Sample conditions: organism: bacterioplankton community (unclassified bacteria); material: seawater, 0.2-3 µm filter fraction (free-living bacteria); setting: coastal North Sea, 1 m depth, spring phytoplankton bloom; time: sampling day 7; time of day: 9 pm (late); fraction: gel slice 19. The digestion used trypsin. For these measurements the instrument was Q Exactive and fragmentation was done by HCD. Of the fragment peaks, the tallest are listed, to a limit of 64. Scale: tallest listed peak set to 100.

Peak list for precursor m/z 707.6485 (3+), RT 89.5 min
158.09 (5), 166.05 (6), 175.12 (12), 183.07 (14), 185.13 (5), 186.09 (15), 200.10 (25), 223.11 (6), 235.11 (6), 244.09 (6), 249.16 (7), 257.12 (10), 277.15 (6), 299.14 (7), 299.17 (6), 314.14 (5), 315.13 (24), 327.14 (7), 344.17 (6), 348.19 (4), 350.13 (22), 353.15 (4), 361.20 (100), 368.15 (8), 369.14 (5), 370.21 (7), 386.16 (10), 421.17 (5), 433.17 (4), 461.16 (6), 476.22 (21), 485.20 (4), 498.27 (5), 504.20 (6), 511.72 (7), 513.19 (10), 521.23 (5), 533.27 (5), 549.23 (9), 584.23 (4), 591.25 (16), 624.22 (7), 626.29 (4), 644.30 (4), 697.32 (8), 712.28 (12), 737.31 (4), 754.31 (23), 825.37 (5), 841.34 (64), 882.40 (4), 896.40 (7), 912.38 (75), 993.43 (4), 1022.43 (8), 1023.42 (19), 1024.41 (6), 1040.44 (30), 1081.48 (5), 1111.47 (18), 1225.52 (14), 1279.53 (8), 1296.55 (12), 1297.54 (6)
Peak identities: y1-NH3 = 158.09, y1 = 175.12, b2-NH3 = 183.07, internal LA = 185.13, internal AN = 186.09, b2 = 200.10, internal AY = 235.11, internal QD = 244.09, internal YL-CO = 249.16, internal ANA = 257.12, internal YL = 277.15, internal LAN = 299.17, internal NAQ = 314.14, b3 = 315.13, y2-NH3 = 344.17, internal YLA = 348.19, internal DAY = 350.13, y2 = 361.20, b4-H2O = 368.15, b4-NH3 = 369.14, internal LANA = 370.21, b4 = 386.16, y6 2+ = 421.17, y3 = 476.22, y8-H2O 2+ = 511.72, internal DAYY = 513.19, a5 = 521.23, b5 = 549.23, y4 = 591.25, b6 = 712.28, y5 = 754.31, b7 = 825.37, y6 = 841.34, b8 = 896.40, y7 = 912.38, b9-NH3 = 993.43, y8-H2O = 1022.43, y8-NH3 = 1023.42, y8 = 1040.44, b10 = 1081.48, y9 = 1111.47, y10 = 1225.52, y11-NH3 = 1279.53, y11 = 1296.55
Proposed sequence: AQDAYYLANAQASYDDWR (very strong)
Modifications: none
Elemental formula: C94H129N25O32
Monoisotopic mass: 2119.9235 Da
Precursor error: +0.1 ppm
Intensity explained: 86%
Bonds covered: 16 of 17
Neutral mass: 2119.924 Da
Order not shown by the fragments: A1-Q2